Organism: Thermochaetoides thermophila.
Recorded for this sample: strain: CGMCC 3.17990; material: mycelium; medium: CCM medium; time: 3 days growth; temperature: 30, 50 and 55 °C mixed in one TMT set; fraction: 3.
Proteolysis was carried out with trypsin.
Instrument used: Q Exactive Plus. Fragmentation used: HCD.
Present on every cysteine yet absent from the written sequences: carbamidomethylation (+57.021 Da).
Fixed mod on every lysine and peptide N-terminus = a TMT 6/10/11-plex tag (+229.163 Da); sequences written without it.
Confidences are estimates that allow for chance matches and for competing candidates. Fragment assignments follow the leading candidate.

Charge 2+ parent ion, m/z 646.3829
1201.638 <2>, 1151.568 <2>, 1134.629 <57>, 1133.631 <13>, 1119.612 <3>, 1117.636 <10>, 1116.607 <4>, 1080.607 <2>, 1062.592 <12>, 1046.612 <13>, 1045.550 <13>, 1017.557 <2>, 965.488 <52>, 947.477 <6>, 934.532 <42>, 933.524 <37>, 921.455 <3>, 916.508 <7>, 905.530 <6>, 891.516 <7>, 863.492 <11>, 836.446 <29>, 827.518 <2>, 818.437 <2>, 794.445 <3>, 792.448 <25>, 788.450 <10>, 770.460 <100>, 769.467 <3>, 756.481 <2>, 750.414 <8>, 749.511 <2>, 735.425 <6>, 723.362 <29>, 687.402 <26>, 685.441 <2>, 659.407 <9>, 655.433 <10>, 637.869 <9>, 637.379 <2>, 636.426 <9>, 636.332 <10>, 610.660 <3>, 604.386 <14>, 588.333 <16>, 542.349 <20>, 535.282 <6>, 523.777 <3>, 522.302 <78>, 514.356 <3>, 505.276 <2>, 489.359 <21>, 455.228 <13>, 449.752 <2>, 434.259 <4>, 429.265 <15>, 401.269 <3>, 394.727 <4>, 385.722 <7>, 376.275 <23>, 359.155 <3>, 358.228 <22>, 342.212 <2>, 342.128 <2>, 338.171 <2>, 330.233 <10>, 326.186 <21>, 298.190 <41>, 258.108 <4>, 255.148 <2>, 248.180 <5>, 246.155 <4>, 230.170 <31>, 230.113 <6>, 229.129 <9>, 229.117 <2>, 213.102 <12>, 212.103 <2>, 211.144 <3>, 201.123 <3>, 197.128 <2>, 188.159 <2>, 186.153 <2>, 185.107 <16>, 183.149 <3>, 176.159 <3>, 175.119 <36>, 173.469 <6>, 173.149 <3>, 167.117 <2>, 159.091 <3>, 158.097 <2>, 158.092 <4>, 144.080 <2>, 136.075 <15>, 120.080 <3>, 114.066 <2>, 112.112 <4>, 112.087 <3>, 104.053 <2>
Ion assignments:
| m/z | ion |
|---|---|
| 175.119 | y1 |
| 246.155 | y2 |
| 522.302 | y4 |
| 750.414 | y6 |
| 863.492 | y7 |
| 934.532 | y8 |
| 358.228 | b1 |
| 429.265 | b2 |
| 542.349 | b3 |
| 655.433 | b4 |
| 770.460 | b5 |
| 933.524 | b6 |
| 1046.612 | b7 |
| 1117.636 | b8 |
| 158.092 | y1-NH3 |
| 229.129 | y2-NH3 |
| 342.212 | y3-NH3 |
| 505.276 | y4-NH3 |
| 330.233 | a1 |
| 401.269 | a2 |
| 514.356 | a3 |
| 905.530 | a6 |
| 637.379 | precursor-H2O++ |
| 637.869 | precursor-NH3++ |
| 201.123 | internal LD-CO |
| 229.117 | internal LD |
| 112.087 | Imm-R-NH3 |
| 136.075 | Imm-Y |
| 230.170 | tag ion |
Candidates, best first:
1. QALLDYIAR - confident, 99%
Modifications: only the fixed ones
Formula: C56[13C]4H99N14[15N]O16
Calculated monoisotopic mass: 1290.7499 Da
From protein: Exportin-T (CTHT_0070330, G0SHK4)
Position in protein: 83-91
Measured neutral mass: 1290.751 Da